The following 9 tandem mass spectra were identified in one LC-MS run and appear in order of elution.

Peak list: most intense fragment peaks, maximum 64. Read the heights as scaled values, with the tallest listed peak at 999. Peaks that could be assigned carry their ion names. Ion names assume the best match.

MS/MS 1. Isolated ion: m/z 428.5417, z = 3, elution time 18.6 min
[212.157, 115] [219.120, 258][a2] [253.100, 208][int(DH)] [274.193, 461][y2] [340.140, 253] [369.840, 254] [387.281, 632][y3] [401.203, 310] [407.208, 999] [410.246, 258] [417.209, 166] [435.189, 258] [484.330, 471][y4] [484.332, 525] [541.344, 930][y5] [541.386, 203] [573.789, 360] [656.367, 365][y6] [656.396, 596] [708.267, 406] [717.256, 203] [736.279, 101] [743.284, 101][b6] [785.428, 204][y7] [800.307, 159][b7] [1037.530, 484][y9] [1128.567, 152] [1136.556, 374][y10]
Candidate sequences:
#1 M[+15.9949]VDHEDGPLVR: very strong
PTMs: oxidation on M1 | Precursor error: +4.4 ppm | Backbone bonds with an ion: 8 of 10 | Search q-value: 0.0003

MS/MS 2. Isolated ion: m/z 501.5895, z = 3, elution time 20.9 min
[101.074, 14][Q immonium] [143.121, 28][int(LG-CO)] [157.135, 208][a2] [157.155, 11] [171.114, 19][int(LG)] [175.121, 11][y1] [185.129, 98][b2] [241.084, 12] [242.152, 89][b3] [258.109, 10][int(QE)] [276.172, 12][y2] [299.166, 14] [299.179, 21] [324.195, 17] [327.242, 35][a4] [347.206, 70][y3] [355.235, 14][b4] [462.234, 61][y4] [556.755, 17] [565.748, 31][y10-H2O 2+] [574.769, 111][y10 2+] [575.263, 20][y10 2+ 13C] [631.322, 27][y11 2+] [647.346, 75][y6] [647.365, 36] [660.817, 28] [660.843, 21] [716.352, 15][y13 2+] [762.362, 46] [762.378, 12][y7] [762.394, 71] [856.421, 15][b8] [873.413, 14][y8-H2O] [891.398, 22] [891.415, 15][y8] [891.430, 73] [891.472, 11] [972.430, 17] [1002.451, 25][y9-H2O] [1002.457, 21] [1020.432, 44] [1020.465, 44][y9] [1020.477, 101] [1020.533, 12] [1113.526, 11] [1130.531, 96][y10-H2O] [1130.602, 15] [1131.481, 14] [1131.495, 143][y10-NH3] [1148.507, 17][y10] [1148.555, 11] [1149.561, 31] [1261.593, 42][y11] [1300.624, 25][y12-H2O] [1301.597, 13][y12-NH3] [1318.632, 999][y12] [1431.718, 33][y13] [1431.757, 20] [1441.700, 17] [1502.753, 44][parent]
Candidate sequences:
#1 ALGLQEEDGKDATR: very strong
PTMs: none | Precursor error: +6.3 ppm | Backbone bonds with an ion: 12 of 13 | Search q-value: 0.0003

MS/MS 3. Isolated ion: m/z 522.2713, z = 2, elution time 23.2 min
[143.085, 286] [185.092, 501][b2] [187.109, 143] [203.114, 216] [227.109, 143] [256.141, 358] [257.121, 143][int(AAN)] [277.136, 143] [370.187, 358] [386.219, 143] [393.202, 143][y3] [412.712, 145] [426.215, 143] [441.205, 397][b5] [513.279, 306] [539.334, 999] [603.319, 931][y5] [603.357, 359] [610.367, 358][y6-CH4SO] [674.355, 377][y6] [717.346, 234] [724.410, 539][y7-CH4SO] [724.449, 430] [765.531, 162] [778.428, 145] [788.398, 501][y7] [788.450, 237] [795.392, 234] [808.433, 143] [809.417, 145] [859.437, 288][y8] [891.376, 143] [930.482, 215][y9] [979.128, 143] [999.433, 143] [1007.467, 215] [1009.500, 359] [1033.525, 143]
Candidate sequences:
#1 [+42.0106]-AAANAPIAM[+15.9949]R: very strong
PTMs: acetylation on the N-terminus and oxidation on M9 | Precursor error: +4.9 ppm | Backbone bonds with an ion: 6 of 9 | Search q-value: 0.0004

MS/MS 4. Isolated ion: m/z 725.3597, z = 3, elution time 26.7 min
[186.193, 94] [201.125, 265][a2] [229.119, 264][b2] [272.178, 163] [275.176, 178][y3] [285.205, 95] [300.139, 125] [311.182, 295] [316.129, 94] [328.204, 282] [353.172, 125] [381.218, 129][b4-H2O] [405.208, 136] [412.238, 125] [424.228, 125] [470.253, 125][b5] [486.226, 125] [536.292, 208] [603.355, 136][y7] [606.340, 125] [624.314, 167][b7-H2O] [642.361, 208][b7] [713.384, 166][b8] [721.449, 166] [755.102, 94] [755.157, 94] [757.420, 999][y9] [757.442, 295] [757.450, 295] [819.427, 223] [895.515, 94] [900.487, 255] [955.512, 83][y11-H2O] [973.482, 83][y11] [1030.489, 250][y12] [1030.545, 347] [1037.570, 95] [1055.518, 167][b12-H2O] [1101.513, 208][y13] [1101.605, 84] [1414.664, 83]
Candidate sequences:
#1 EVVAAATASDGTAGSEPGASGIAGK: strong
PTMs: none | Precursor error: +3.4 ppm | Backbone bonds with an ion: 10 of 24 | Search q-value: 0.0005

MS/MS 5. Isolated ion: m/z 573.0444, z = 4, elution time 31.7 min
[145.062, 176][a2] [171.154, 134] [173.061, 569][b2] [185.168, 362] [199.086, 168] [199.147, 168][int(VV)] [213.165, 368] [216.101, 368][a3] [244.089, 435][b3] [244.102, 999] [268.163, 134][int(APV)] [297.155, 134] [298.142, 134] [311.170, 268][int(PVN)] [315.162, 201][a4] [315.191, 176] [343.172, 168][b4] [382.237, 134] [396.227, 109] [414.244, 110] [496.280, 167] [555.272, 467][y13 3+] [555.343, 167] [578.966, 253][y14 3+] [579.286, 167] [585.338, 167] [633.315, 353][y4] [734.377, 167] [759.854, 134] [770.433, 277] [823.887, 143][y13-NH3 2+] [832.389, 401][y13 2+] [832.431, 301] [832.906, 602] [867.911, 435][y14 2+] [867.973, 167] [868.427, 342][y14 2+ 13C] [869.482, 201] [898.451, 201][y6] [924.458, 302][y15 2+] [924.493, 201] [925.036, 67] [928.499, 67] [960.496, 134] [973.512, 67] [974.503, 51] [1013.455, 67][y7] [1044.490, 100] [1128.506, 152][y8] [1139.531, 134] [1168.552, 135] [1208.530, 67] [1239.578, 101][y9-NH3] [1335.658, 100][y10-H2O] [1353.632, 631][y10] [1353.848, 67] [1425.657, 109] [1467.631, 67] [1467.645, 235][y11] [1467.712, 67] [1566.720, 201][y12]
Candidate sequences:
#1 DGAVVLAPVNPKDDHQHWYK: very strong
PTMs: none | Precursor error: +6.4 ppm | Backbone bonds with an ion: 13 of 19 | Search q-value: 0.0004

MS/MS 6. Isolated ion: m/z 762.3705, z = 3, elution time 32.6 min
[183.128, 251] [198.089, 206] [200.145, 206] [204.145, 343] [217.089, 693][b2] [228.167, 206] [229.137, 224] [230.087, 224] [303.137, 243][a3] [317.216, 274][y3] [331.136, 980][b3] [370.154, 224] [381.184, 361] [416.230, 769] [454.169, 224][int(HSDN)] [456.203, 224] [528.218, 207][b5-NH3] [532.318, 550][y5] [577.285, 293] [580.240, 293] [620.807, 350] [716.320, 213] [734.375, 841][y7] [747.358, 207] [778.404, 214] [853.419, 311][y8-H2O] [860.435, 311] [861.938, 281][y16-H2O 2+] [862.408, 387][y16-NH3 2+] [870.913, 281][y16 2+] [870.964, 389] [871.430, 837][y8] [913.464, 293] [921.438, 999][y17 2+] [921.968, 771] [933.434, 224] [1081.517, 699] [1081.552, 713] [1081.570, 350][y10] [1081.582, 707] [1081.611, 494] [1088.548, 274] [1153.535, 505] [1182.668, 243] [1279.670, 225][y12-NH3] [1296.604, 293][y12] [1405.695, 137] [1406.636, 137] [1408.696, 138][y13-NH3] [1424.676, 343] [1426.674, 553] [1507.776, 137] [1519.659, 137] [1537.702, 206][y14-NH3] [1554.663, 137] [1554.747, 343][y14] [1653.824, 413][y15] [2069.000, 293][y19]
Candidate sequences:
#1 TDNITSVEENTPLHSDNTIGK: very strong
PTMs: none | Precursor error: +3.4 ppm | Backbone bonds with an ion: 12 of 20 | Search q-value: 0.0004

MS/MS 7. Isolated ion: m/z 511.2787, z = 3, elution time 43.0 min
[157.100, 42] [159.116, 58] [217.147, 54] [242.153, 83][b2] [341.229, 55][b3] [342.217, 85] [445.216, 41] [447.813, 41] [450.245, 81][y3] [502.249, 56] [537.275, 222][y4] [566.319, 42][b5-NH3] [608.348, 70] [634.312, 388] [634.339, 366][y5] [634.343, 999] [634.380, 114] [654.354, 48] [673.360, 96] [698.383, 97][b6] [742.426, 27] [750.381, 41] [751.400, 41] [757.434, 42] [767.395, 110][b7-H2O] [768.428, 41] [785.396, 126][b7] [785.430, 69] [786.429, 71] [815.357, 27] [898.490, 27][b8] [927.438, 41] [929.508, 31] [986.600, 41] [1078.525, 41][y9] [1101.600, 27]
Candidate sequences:
#1 LQVLEDSIPSFQR: very strong
PTMs: none | Precursor error: +6.6 ppm | Backbone bonds with an ion: 8 of 12 | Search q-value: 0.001

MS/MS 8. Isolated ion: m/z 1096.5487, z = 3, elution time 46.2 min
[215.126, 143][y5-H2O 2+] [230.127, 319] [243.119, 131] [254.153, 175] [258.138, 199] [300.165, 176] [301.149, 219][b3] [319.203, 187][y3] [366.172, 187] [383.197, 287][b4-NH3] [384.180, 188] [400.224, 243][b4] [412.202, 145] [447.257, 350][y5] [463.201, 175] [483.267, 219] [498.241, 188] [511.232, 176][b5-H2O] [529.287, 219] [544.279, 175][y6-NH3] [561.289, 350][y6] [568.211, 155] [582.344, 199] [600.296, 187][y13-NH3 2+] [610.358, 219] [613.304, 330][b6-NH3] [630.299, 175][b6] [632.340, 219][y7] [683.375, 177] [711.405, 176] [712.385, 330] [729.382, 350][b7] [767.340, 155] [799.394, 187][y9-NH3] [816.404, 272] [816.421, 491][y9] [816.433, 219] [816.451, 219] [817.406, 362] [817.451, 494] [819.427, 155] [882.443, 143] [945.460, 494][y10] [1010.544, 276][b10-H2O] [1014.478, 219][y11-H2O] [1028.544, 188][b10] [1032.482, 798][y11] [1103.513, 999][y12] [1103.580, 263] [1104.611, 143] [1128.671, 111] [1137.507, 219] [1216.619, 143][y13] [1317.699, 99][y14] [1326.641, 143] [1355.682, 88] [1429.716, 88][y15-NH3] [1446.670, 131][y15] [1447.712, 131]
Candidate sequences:
#1 TQAVETVAEVVGTGNGSLQETLASEPSANGAATK: strong
PTMs: none | Precursor error: +2.4 ppm | Backbone bonds with an ion: 16 of 33 | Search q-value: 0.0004

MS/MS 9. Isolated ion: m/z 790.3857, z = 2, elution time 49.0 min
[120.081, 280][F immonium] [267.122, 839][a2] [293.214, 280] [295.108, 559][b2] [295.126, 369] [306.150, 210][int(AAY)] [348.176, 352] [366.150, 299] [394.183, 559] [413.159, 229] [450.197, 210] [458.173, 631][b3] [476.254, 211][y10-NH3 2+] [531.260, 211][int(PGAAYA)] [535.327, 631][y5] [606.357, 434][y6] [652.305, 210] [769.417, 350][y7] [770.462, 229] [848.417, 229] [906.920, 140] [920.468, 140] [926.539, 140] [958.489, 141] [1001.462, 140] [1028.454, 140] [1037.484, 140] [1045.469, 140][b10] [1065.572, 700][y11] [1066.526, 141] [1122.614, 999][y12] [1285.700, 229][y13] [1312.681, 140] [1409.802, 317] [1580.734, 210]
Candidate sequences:
#1 M[+15.9949]FYGPGAAYALFAGK: strong
PTMs: oxidation on M1 | Precursor error: +1.7 ppm | Backbone bonds with an ion: 6 of 14 | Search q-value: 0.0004

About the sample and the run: Organisms in this study: Arabidopsis thaliana and Zea mays. The study compares the proteomes of ER and Golgi membranes isolated by flotation centrifugation from etiolated maize coleoptiles and young Arabidopsis leaves, focusing on cell wall synthesis enzymes. Maize Golgi membranes were further separated by free-flow electrophoresis into fractions to examine how the proteins are distributed across them. Digestion was done with trypsin. The spectra were recorded on TripleTOF 5600.